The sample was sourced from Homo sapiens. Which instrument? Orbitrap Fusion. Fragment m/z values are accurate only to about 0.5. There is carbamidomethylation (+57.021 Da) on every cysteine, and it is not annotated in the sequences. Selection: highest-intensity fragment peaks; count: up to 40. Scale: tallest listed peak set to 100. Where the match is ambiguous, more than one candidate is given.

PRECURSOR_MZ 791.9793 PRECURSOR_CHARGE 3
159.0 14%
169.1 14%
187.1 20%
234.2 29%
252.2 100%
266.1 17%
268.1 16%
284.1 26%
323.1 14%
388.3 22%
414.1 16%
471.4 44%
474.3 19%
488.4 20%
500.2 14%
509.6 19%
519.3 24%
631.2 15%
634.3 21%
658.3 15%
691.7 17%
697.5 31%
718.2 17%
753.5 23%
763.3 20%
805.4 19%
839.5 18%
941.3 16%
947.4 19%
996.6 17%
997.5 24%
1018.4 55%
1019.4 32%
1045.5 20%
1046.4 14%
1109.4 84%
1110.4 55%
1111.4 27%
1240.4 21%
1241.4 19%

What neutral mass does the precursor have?
Taking the proton mass 1.00728 off the m/z and then multiplying by 3 gives 2372.916 Da.

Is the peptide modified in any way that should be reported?
Yes. What should be reported: phosphorylation on S13, a heavy SILAC label on K18 and a heavy SILAC label on K20.

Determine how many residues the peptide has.
It has 20 residues.

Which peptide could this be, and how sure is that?
EGPGEEHFEDMAS[Phospho]DEDMK[Label:13C(6)15N(2)]PK[Label:13C(6)15N(2)]
Confidence: 0.99

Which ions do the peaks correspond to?
159.0  a2+
169.1  b2-H2O+
187.1  b2+
234.2  y2-H2O+
252.2  y2+
266.1  b3-H2O+
284.1  b3+
323.1  b4-H2O+
388.3  y3+
474.3  y8-H3PO4++
519.3  y4+
634.3  y5+
697.5  y12-H3PO4++ or y18-H3PO4+++
718.2  b7-H2O+
763.3  y6+
839.5  y14-H3PO4++
947.4  y8-H3PO4+
1018.4  y9-H3PO4+
1019.4  y9-H3PO4+ 13C
1045.5  y8+
1046.4  y8+ 13C
1109.4  b10-H2O+

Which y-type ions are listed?
y2, y3, y4, y5, y6 and y8.

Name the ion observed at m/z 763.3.
Peak m/z 763.3 -> y6+: the last 6 residues (EDMKPK), charge 1+.

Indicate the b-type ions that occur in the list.
b2 and b3.

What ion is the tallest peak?
That's y2+ at m/z 252.2, in other words the last 2 residues (PK), charge 1+.